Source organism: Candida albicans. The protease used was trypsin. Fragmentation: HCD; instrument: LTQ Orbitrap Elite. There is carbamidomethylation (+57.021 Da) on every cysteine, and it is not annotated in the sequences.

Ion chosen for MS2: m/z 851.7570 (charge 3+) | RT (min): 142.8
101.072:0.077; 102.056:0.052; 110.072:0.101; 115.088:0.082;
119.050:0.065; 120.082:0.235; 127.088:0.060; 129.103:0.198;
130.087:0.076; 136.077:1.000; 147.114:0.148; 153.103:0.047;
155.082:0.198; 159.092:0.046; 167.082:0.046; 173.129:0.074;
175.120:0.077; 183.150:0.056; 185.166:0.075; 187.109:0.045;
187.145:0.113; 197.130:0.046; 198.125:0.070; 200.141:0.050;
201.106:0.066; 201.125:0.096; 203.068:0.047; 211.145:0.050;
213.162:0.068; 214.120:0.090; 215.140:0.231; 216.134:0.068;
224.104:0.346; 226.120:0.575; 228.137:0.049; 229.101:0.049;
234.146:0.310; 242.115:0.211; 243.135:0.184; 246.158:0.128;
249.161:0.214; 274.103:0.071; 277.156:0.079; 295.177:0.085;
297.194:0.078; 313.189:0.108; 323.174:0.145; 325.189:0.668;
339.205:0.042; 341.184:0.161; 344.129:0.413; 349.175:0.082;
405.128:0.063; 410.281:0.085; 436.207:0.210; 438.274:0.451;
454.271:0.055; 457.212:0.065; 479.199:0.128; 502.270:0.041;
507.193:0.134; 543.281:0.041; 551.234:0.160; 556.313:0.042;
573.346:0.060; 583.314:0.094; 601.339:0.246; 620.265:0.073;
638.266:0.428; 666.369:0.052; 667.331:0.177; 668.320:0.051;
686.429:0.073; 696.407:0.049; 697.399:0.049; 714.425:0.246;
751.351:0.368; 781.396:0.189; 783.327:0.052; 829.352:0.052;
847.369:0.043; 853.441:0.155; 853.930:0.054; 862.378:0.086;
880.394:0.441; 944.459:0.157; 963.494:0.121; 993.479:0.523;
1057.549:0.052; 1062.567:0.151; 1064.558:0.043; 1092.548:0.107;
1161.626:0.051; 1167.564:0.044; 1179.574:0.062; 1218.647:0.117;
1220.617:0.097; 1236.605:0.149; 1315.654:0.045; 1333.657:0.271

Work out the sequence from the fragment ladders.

Precursor neutral mass is 2552.249 Da (m/z 851.7570, charge state 3+).

y ions read from the C-terminal end; the starting point is water plus a proton (19.018):
y1 147.114: +128.096 = K
y2 234.146: +87.032 = S
y3 349.175: +115.029 = D
y4 436.207: +87.032 = S
y5 551.234: +115.027 = D
y6 638.266: +87.032 = S
y7 751.351: +113.085 = L/I
y8 880.394: +129.043 = E
y9 993.479: +113.085 = L/I
y10 1092.548: +99.069 = V
y11 1179.574: +87.026 = S
y12 1236.605: +57.031 = G
y13 1333.657: +97.052 = P
From the last y ion to the intact peptide (MH+): 1219.60 = a stretch of undetermined residues

b ladder as read from the N-terminus, with a proton (1.007) as the base:
b2 277.156: +276.149 = a gap consistent with L/I + Y
b4 502.270: +225.114 = a gap consistent with P + Q
b5 601.339: +99.069 = V
b6 714.425: +113.086 = L/I
b? 1057.549: +343.124 = a stretch of undetermined residues
b? 1220.617: +163.068 = Y

Combined: [gap 276.149][gap 225.114]VL[gap 343.124]YPGSVLELSDSDSK. These steps give only the mass of each gap. L = Leu or Ile.

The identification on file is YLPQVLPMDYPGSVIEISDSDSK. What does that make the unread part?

YL accounts for the 276.149 gap (calc. 276.147).
PQ accounts for the 225.114 gap (calc. 225.111).
PMD accounts for the 343.124 gap (calc. 343.120).
The whole peptide comes to 2552.236 Da, against 2552.249 measured.

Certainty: near certain
Assignments: 147.114 [y1], 234.146 [y2], 349.175 [y3], 436.207 [y4], 551.234 [y5], 638.266 [y6], 751.351 [y7], 880.394 [y8], 993.479 [y9], 1092.548 [y10], 1179.574 [y11], 1236.605 [y12], 1333.657 [y13], 667.331 [y13^2+], 277.156 [b2], 502.270 [b4], 601.339 [b5], 714.425 [b6], 1057.549 [b9], 1220.617 [b10], 129.103 [y1-H2O], 130.087 [y1-NH3], 216.134 [y2-H2O], 862.378 [y8-H2O], 1315.654 [y13-H2O], 696.407 [b6-H2O], 697.399 [b6-NH3], 249.161 [a2], 573.346 [a5], 686.429 [a6], 127.088 [internal PG-CO], 155.082 [internal PG], 173.129 [internal IS-CO], 183.150 [internal LP-CO], 185.166 [internal VL-CO], 187.109 [internal SV], 198.125 [internal PQ-CO], 200.141 [internal QV-CO], 201.106 [internal PM-CO], 201.125 [internal IS], 203.068 [internal SD], 211.145 [internal LP], 213.162 [internal VL], 215.140 [internal IE-CO], 224.104 [internal PGS-H2O], 226.120 [internal PQ], 228.137 [internal QV], 229.101 [internal PM], 242.115 [internal PGS], 243.135 [internal IE], 325.189 [internal PQV], 339.205 [internal LPQ], 341.184 [internal PGSV], 344.129 [internal PMD], 405.128 [internal SDSD], 438.274 [internal LPQV], 454.271 [internal PGSVI], 457.212 [internal LPMD], 507.193 [internal PMDY], 583.314 [internal PGSVIE], 666.369 [internal PQVLPM], 101.072 [imm. Q], 102.056 [imm. E], 136.077 [imm. Y]